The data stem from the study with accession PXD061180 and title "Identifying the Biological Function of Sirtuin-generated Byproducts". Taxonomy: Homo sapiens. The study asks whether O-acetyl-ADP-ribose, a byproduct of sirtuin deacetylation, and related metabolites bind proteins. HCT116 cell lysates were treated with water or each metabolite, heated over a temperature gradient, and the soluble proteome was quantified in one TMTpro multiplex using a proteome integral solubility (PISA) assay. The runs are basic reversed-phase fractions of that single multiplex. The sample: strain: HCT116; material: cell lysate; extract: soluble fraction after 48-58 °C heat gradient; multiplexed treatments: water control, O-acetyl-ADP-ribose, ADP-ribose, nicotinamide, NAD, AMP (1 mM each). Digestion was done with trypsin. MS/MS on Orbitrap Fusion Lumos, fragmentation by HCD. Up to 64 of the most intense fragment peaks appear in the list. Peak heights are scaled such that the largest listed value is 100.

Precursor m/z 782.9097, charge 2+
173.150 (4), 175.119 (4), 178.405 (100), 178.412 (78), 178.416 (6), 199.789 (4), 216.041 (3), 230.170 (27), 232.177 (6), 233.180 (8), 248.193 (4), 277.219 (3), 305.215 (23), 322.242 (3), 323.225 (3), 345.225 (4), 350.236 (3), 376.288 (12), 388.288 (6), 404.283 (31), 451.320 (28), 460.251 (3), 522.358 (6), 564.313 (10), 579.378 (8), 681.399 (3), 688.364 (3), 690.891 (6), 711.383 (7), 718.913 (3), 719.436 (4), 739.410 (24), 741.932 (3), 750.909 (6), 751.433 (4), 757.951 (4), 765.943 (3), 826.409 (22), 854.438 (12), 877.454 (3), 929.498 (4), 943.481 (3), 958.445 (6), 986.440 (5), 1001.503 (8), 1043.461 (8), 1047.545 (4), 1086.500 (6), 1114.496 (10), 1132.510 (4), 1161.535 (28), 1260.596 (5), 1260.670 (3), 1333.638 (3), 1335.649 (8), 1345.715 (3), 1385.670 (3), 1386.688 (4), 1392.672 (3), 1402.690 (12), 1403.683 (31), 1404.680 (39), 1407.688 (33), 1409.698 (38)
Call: (tmtpro)-VC(cam)FDC(cam)GAK(tmtpro)
P(correct): 99%
Mass error: +0.9 ppm
Source protein: ADP-ribosylation factor GTPase-activating protein 3 (ARFGAP3, Q9NP61)
Protein's organism: Homo sapiens
Residues whose order the peaks leave open: none
Fragment assignments:
173.150 4 ?
175.119 4 ?
178.405 100 ?
178.412 78 ?
178.416 6 ?
199.789 4 ?
216.041 3 ?
230.170 27 ?
232.177 6 ?
233.180 8 ?
248.193 4 ?
277.219 3 ?
305.215 23 tag ion
322.242 3 ?
323.225 3 ?
345.225 4 ?
350.236 3 ?
376.288 12 a1
388.288 6 ?
404.283 31 b1
451.320 28 y1
460.251 3 ?
522.358 6 y2
564.313 10 b2
579.378 8 y3
681.399 3 ?
688.364 3 ?
690.891 6 ?
711.383 7 b3
718.913 3 ?
719.436 4 ?
739.410 24 y4
741.932 3 ?
750.909 6 ?
751.433 4 ?
757.951 4 ?
765.943 3 ?
826.409 22 b4
854.438 12 y5
877.454 3 ?
929.498 4 ?
943.481 3 ?
958.445 6 a5
986.440 5 b5
1001.503 8 y6
1043.461 8 b6
1047.545 4 ?
1086.500 6 a7
1114.496 10 b7
1132.510 4 ?
1161.535 28 y7
1260.596 5 ?
1260.670 3 ?
1333.638 3 ?
1335.649 8 ?
1345.715 3 ?
1385.670 3 ?
1386.688 4 ?
1392.672 3 ?
1402.690 12 ?
1403.683 31 ?
1404.680 39 ?
1407.688 33 ?
1409.698 38 ?